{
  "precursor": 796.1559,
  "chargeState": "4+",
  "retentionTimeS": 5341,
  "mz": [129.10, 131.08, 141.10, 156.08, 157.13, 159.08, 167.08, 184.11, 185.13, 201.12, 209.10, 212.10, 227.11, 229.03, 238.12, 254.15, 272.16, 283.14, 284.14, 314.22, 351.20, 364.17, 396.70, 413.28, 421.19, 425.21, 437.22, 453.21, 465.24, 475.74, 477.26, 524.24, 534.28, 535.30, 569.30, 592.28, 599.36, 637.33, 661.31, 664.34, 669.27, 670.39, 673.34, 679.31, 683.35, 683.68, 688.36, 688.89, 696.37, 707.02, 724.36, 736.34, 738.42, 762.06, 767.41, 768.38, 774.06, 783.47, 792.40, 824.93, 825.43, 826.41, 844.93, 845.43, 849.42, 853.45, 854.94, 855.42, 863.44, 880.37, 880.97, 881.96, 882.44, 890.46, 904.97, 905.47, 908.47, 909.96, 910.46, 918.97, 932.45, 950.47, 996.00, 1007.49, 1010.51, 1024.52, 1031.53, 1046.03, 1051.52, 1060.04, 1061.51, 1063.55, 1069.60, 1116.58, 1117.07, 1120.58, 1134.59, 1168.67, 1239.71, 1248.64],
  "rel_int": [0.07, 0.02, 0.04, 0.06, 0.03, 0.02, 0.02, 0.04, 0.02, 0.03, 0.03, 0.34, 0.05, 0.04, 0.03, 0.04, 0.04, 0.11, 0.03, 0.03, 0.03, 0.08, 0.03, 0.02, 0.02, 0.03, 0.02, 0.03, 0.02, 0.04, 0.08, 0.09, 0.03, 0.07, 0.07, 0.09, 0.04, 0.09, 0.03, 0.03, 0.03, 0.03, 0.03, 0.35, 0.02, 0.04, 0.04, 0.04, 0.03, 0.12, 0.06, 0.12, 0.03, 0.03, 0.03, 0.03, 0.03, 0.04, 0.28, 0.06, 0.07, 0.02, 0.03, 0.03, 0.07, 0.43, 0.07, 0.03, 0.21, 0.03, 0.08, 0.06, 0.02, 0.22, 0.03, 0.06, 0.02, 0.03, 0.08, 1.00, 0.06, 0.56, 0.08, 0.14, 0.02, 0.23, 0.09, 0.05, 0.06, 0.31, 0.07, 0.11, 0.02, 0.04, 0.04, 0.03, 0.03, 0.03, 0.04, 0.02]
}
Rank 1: KK[Carbamidomethyl]VADALTNAVAHVDDMPNALSALSDLHAH - moderate; alternatively K[Carbamidomethyl]KVADALTNAVAHVDDMPNALSALSDLHAH - very weak
Neutral mass: 3180.594 Da
Assignments (best match): 131.08 [int(SA-CO)], 156.08 [y1+], 157.13 [int(AL-CO)], 159.08 [int(SA)], 184.11 [int(PN-CO)], 185.13 [int(AL)], 201.12 [int(LS)], 209.10 [y2-H2O+], 212.10 [int(PN)], 227.11 [y2+], 254.15 [int(ALS-H2O)], 272.16 [int(ALS)], 283.14 [int(PNA)], 314.22 [b2+], 364.17 [y3+], 396.70 [y7++], 413.28 [b3+], 437.22 [int(DLHA)], 453.21 [int(SDLH)], 475.74 [y9++], 477.26 [y4+], 535.30 [b10++], 569.30 [b16+++], 592.28 [y5+], 599.36 [b5+], 661.31 [y6-H2O+], 664.34 [y13-H2O++], 670.39 [b6+], 673.34 [y13++], 679.31 [y6+], 683.35 [b19+++], 683.68 [b19+++ isotope], 688.89 [b13++], 707.02 [b20+++], 738.42 [b14++], 783.47 [b7+], 792.40 [y7+], 844.93 [b16-NH3++], 845.43 [y8-H2O+], 853.45 [b16++], 863.44 [y8+], 909.96 [b17-H2O++], 910.46 [b17-NH3++], 918.97 [b17++], 932.45 [y9-H2O+], 950.47 [y9+], 1007.49 [y19++], 1024.52 [b19++], 1051.52 [b20-NH3++], 1060.04 [b20++], 1063.55 [y10+], 1069.60 [b10+], 1116.58 [b21++], 1134.59 [y11+], 1168.67 [b11+], 1239.71 [b12+], 1248.64 [y12+]

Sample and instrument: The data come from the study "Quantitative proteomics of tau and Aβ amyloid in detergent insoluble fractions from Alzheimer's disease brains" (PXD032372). The specimen is from Homo sapiens. Experimental condition: material: frontal cortex; clinical group: Alzheimer's disease. Proteins were digested with Lys-N. Spectra from Orbitrap Eclipse, fragmentation method HCD.